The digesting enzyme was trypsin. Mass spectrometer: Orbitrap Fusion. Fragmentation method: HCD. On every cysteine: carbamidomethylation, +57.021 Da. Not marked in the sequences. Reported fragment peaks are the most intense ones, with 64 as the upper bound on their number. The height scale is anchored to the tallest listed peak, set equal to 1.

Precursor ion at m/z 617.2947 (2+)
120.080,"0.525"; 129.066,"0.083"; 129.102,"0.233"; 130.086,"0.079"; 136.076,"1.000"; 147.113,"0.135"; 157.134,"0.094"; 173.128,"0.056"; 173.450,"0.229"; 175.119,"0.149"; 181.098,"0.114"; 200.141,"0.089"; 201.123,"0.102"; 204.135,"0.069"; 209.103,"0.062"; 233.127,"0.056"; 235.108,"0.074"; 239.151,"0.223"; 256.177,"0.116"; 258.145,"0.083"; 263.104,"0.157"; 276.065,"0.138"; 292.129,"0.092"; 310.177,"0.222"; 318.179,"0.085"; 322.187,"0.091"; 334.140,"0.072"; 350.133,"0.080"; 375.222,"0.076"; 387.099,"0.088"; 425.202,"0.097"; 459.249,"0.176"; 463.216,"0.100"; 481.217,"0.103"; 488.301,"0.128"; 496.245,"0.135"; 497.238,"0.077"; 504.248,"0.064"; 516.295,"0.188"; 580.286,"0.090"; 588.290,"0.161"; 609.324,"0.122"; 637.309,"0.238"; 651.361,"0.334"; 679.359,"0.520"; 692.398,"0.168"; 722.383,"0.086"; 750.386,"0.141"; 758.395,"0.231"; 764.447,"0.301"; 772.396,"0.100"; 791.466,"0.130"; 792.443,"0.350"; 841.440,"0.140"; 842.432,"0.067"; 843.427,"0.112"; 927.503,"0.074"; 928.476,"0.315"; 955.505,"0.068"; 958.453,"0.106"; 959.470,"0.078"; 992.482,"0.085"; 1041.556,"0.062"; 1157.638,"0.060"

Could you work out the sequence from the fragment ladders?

The precursor, m/z 617.2947 with charge state 2+, has neutral mass 1232.575 Da.

y series from the C-terminal end, starting value H2O + H+ (19.018):
y1 147.113: +128.095 = K
y2 310.177: +163.064 = Y
y3 425.202: +115.025 = D
y4 496.245: +71.043 = A
y5 609.324: +113.079 = L/I
y6 772.396: +163.072 = Y
y7 843.427: +71.031 = A
y8 958.453: +115.026 = D
How far from the last y ion to MH+? 275.13 = possibly F + Q, or K + M(+15.99)

Partial sequence: {275.13}DAYLADYK. L is written for L/I.

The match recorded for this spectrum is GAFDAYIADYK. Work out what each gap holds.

Gap 275.13 -> GAF (275.127)
Whole peptide: calculated 1232.571 Da, measured 1232.575.

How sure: secure
Peak annotations:
147.113 → y1
310.177 → y2
425.202 → y3
496.245 → y4
609.324 → y5
772.396 → y6
843.427 → y7
958.453 → y8
129.066 → b2
129.102 → y1-H2O
130.086 → y1-NH3
334.140 → internal AFD
350.133 → internal DAY
120.080 → immonium F
136.076 → immonium Y
Probable co-eluting peptide: VRPYYIYQCDLSM(ox)GLEHFR, 4+, precursor 616.55. Ions: y1 175.119, b2 256.177, y2 322.187, y3 459.249, b4 516.295, y4 588.290, b5 679.359, y6 758.395, b6 792.443, b7 955.505